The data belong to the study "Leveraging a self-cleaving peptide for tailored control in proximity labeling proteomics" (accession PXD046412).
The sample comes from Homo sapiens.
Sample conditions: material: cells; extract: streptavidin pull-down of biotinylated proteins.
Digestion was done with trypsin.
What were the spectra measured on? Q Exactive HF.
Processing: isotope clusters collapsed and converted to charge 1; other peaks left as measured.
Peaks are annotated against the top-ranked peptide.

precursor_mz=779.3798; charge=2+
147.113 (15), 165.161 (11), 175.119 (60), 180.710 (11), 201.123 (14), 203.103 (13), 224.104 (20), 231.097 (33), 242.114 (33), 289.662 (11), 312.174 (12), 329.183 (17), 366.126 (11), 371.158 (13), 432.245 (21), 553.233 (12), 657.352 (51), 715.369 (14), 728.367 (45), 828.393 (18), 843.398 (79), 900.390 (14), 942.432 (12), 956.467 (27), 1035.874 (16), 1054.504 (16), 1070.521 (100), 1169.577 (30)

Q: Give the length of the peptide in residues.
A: 14 residues.

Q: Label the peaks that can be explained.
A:
y1 +R	175.12
y2 +H	312.17
y6	728.37
y7 +D	843.40
y8 +I	956.47
y9 +N	1070.52
y10 +V	1169.58
b7	715.37
b3-H2O	242.11
b4-H2O	371.16
b9-NH3	900.39
internal TV	201.12
internal TT	203.10
internal TE	231.10

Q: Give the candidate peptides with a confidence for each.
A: GTTEVNIDSETVHR
Reliability: near certain, 99%

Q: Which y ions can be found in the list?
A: y1, y2, y6, y7, y8, y9 and y10.

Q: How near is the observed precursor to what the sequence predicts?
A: Error +1.3 ppm vs. calculated m/z 779.3788.

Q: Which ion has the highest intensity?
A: The signal at m/z 1070.521 corresponds to y9, namely the last 9 residues (NIDSETVHR), charge 1+.

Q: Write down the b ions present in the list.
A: b7.